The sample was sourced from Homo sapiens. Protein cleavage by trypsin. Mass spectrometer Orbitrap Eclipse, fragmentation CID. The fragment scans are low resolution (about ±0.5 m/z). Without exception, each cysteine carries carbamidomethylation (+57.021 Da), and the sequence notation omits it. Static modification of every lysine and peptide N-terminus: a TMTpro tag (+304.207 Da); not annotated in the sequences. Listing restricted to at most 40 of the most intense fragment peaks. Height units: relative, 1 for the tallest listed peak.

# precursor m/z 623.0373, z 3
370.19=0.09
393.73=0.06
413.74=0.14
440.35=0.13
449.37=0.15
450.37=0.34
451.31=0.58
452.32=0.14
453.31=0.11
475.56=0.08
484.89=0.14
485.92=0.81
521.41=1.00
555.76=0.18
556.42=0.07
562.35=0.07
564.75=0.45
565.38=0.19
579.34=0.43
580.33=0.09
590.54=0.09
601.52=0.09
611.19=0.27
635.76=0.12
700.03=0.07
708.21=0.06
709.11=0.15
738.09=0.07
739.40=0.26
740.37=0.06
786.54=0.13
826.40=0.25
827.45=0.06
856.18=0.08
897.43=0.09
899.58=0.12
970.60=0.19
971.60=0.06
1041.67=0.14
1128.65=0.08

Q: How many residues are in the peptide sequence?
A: A total of 12 residues.

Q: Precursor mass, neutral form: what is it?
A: Take the m/z, subtract 1.00728, multiply what remains by 3, and you get 1866.090 Da.

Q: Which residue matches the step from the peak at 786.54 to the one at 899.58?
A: It works out to 113.04, which fits leucine or isoleucine (L/I) (residue mass 113.08).

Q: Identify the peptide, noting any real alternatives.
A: AVTPILAASCQK
P(correct): 99%

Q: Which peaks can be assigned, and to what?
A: 370.19 -> y3^2, 393.73 -> b5^2, 413.74 -> y4^2, 449.37 -> y5^2, 450.37 -> b6^2, 451.31 -> y1, 452.32 -> y1 M+1, 484.89 -> y6^2, 485.92 -> b7^2, 521.41 -> b8^2, 555.76 -> b9-H2O^2, 562.35 -> y2-NH3, 564.75 -> b9^2, 579.34 -> y2, 580.33 -> y2 M+1, 635.76 -> b10-H2O^2, 700.03 -> b11-H2O^2, 709.11 -> b11^2, 739.40 -> y3, 740.37 -> y3 M+1, 786.54 -> b5, 826.40 -> y4, 827.45 -> y4 M+1, 897.43 -> y5, 899.58 -> b6, 970.60 -> b7, 971.60 -> b7 M+1, 1041.67 -> b8, 1128.65 -> b9